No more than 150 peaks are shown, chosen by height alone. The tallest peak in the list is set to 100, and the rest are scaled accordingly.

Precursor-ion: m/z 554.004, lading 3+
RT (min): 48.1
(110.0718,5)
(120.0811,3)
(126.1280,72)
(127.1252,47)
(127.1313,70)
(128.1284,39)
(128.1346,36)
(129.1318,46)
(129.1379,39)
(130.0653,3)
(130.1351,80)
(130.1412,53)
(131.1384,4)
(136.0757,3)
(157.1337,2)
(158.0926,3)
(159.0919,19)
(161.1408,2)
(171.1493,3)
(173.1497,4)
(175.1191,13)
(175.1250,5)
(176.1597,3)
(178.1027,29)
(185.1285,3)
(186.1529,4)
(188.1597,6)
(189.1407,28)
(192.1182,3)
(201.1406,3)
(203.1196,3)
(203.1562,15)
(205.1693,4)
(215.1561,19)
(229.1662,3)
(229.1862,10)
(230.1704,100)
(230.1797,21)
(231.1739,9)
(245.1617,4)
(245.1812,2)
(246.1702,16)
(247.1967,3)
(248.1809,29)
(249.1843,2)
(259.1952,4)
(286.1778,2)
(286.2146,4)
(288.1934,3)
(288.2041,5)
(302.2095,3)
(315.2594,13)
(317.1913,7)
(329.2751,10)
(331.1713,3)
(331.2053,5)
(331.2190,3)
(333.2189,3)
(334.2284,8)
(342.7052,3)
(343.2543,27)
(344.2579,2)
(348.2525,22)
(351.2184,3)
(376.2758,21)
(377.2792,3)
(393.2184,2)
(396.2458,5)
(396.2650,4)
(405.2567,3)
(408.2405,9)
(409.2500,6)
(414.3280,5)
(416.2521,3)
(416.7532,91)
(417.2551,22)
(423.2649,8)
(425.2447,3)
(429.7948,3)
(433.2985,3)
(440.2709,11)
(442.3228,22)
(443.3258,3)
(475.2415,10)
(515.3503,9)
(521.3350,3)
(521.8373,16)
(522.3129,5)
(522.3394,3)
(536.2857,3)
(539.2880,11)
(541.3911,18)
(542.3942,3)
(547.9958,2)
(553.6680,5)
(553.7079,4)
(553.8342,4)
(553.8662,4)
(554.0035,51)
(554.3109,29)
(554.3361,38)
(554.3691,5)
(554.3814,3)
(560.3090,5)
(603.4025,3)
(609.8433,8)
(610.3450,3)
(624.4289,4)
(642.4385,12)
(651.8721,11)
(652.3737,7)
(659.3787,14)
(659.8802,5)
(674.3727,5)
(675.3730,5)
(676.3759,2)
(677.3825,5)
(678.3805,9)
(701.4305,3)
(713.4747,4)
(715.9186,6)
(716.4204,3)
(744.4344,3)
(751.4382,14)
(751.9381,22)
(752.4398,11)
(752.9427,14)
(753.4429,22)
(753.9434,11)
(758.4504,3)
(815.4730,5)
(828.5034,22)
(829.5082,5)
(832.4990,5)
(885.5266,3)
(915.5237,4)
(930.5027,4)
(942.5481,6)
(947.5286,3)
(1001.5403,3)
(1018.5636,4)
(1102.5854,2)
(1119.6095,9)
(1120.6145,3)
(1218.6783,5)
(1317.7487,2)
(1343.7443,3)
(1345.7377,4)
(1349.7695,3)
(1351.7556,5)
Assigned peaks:
- tag ion, 230.17
- y5(2+), 416.75
- reporter, 130.14
- reporter, 126.13
- reporter, 127.13
- reporter, 130.14
- precursor(3+), 554.00
- reporter, 127.13
- reporter, 129.13
- reporter, 128.13
- reporter, 129.14
- precursor(3+) iso1, 554.34
- reporter, 128.13
- b1, 343.25
- b2, 442.32
- y5(2+) iso1, 417.26
- b6, 828.50
- y1, 376.28
- imm W, 159.09
- b3, 541.39
- y10(2+), 659.38
- a1, 315.26
- b4, 642.44
- y5-NH3(2+), 408.24
- y8, 1119.61
- y2-NH3, 515.35
- tag ion iso1, 231.17
- y9(2+), 609.84
- b8, 942.55
- y8(2+), 560.31
- y5-NH3, 815.47
- y5, 832.50
- y10(2+) iso1, 659.88
- b6 iso1, 829.51
- y9, 1218.68
- a2, 414.33
- b5, 713.47
- y6-NH3, 930.50
- b4-H2O, 624.43
- y7, 1018.56
- reporter, 131.14
- b7, 885.53
- y3-NH3(2+), 351.22
- b3 iso1, 542.39
- y4-NH3, 758.45
- y9(2+) iso1, 610.35
- b2 iso1, 443.33
- y1 iso1, 377.28
- y8 iso1, 1120.61
- y6, 947.53
- y7-NH3, 1001.54
- y3-NH3, 701.43
- y8-NH3, 1102.59
- b1 iso1, 344.26
- y10, 1317.75
- precursor-H2O(3+), 548.00
Match: (+229.16)-LVVTADGGWRK(+229.16) 99%
Intensity explained: 62% | From protein: Acetyl-coenzyme A synthetase (acsA, Q31NI7) | Position in protein: 189-199 | Protein's organism: Synechococcus elongatus | Observed mass: 1658.990 Da | Order not fixed by the main ion series: W9-R10

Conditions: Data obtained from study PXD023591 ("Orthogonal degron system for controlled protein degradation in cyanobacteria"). Organism(s): Synechococcus elongatus PCC 7942 = FACHB-805. Sample conditions: strain: PCC 7942; method: TMT labelling, nanoLC-MS/MS Q Exactive HF-X, HCD DDA; mixed conditions: uninduced, 2 h induced, 4 h induced degron system (3 replicates each). Enzyme used for proteolysis: trypsin.